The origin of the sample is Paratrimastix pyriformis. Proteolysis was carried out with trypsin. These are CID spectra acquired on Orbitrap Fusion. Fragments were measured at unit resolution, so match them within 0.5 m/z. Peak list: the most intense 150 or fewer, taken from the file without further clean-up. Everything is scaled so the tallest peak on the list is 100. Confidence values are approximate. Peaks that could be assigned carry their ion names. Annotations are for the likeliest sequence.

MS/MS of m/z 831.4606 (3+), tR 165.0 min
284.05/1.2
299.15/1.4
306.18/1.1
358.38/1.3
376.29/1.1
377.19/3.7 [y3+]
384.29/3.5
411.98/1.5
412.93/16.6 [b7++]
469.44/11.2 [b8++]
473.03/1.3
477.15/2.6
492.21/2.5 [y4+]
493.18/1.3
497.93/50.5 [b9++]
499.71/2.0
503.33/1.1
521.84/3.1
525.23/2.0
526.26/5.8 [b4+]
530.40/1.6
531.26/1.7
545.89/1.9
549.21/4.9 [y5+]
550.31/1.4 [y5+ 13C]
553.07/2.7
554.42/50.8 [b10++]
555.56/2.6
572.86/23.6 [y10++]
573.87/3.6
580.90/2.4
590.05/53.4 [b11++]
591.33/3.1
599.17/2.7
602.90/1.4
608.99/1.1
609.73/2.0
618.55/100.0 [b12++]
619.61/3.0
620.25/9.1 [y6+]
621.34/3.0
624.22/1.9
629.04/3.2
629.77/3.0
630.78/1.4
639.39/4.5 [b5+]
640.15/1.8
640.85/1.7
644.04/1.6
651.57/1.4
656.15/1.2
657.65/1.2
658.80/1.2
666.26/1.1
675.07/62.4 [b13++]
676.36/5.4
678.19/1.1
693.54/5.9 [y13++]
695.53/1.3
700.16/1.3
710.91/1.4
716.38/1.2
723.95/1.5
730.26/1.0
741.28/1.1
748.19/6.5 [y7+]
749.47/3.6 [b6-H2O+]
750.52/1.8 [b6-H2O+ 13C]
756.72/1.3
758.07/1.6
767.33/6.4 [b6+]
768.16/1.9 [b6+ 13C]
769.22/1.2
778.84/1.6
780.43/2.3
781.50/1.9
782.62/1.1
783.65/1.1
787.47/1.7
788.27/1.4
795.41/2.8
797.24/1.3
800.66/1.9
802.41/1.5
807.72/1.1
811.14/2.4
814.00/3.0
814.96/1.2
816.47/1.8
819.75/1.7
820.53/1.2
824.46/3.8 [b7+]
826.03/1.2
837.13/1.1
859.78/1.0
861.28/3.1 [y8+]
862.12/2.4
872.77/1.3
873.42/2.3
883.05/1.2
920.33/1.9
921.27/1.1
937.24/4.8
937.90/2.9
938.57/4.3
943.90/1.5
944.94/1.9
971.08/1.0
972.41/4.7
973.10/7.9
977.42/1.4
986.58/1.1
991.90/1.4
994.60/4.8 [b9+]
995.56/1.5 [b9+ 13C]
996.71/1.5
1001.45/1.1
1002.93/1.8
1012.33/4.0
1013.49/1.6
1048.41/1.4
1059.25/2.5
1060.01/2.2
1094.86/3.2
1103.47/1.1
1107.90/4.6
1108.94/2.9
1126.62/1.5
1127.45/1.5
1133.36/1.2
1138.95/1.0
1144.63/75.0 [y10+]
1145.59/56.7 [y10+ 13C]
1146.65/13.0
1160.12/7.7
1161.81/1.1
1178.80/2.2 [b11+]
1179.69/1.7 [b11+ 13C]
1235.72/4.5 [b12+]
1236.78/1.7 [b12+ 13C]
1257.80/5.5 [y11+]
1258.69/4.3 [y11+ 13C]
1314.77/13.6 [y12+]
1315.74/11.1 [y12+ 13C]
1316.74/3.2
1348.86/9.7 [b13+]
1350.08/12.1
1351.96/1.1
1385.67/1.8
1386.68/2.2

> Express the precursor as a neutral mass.
The neutral mass is 2491.360 Da, from (m/z − 1.00728) × 3.

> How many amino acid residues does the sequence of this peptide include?
Residue count: 23.

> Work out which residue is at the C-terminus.
Arginine, written R.

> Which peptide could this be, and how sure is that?
[+229.1629]-GAPALQGLGLAGLPWLQAGDAMR
How sure: near certain